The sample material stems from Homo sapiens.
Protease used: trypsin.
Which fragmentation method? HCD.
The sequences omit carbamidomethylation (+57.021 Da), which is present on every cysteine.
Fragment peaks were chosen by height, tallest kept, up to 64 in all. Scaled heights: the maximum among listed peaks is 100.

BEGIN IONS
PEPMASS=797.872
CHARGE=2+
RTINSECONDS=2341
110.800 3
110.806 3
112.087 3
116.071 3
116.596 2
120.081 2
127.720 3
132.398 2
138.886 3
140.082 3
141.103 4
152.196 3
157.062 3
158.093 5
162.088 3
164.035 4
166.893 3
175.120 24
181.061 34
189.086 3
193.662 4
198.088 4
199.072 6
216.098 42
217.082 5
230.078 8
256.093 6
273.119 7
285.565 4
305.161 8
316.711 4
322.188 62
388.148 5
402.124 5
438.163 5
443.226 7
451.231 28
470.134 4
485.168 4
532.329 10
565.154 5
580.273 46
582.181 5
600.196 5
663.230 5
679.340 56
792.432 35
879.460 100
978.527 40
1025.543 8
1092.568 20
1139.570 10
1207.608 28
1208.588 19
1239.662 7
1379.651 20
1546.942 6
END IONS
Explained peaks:
y1 +R	175.12
y2 +F	322.19
y3 +E	451.23
y4 +E	580.27
y5 +V	679.34
y6 +L	792.43
y7 +S	879.46
y8 +V	978.53
y9 +N	1092.57
y10 +N[Deamidated]	1207.61
y12 +GD	1379.65
b2 +SQ	216.10
b3 +G	273.12
b4 +D	388.15
y1-NH3	158.09
y2-NH3	305.16
b2-H2O	198.09
b2-NH3	199.07
b3-NH3	256.09
b5-H2O	485.17
b6-NH3	600.20
internal N[Deamidated]N	230.08
internal GDN[Deamidated]N	402.12
immonium R-NH3	112.09
immonium F	120.08
Suggested sequence: SQGDN[Deamidated]NVSLVEEFR, very high
Mods: deamidation on N5; Share of listed intensity explained: 75%; Bond coverage: 12 of 13; Source protein: Ubiquitin carboxyl-terminal hydrolase 3 (USP3, Q9Y6I4); Protein positions: 210-223; Observed mass: 1593.729 Da